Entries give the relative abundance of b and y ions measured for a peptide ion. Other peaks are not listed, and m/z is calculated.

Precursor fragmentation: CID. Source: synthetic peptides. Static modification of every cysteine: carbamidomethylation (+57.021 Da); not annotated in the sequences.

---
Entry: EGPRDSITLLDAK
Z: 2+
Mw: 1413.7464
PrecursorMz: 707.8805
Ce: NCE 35
moz: [218.150, 284.124, 333.177, 378.188, 387.242, 440.225, 446.261, 485.254, 488.271, 555.252, 559.345, 566.322, 599.309, 634.828, 642.284, 643.359, 660.393, 755.368, 773.477, 856.416, 860.509, 969.500, 975.536, 1082.584, 1131.637, 1197.611, 1268.648, 1285.711]
rel_int: [136, 8, 97, 7, 3, 27, 88, 36, 12, 64, 50, 17, 65, 79, 56, 1000, 66, 89, 32, 99, 63, 175, 24, 183, 1, 517, 138, 12]
ion: ["y2", "b3", "y3", "b7^2", "y7^2", "b4", "y4", "b9^2", "y9^2", "b5", "y5", "y10^2", "b11^2", "b12^2", "b6", "y12^2", "y6", "b7", "y7", "b8", "y8", "b9", "y9", "b10", "y10", "b11", "b12", "y12"]

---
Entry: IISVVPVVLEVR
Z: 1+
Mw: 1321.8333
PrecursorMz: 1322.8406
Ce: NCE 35
moz: [403.230, 413.276, 512.344, 516.314, 609.397, 615.382, 708.465, 714.451, 807.534, 811.504, 910.572, 920.618, 1009.640, 1049.661, 1096.672, 1148.729, 1209.757]
rel_int: [35, 65, 93, 130, 306, 182, 142, 57, 130, 1000, 448, 80, 452, 99, 483, 94, 241]
ion: ["y3", "b4", "b5", "y4", "b6", "y5", "b7", "y6", "b8", "y7", "y8", "b9", "y9", "b10", "y10", "b11", "y11"]

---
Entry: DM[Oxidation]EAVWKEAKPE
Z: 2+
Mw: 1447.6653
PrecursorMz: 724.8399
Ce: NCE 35
moz: [245.113, 263.070, 351.195, 373.208, 392.112, 444.235, 444.245, 463.149, 503.221, 529.287, 562.218, 573.288, 593.809, 602.787, 651.313, 667.326, 701.383, 748.297, 876.392, 887.462, 986.531, 1005.435, 1057.568, 1076.472, 1186.610, 1204.567, 1301.620, 1333.646]
rel_int: [633, 64, 7, 87, 64, 141, 141, 190, 7, 56, 146, 92, 66, 35, 146, 382, 196, 130, 37, 422, 142, 238, 73, 345, 73, 1000, 9, 1]
ion: ["y2", "b2", "y6^2", "y3", "b3", "y7^2", "y4", "b4", "b8^2", "y9^2", "b5", "y5", "y10^2", "b10^2", "b11^2", "y11^2", "y6", "b6", "b7", "y7", "y8", "b8", "y9", "b9", "y10", "b10", "b11", "y11"]

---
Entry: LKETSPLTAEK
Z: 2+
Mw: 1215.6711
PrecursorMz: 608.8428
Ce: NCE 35
moz: [242.186, 276.155, 280.158, 329.692, 347.193, 371.229, 373.208, 385.226, 448.240, 471.269, 472.277, 488.253, 535.790, 552.301, 559.309, 561.324, 656.361, 658.377, 745.409, 769.445, 846.457, 870.493, 941.530, 975.499, 1070.573, 1103.594]
rel_int: [163, 10, 1, 7, 26, 126, 10, 5, 43, 2, 40, 52, 7, 360, 79, 15, 5, 193, 163, 23, 391, 24, 29, 1000, 65, 6]
ion: ["b2", "y2", "b5^2", "y6^2", "y3", "b3", "y7^2", "b7^2", "y4", "b9^2", "b4", "y9^2", "b10^2", "y10^2", "b5", "y5", "b6", "y6", "y7", "b7", "y8", "b8", "b9", "y9", "b10", "y10"]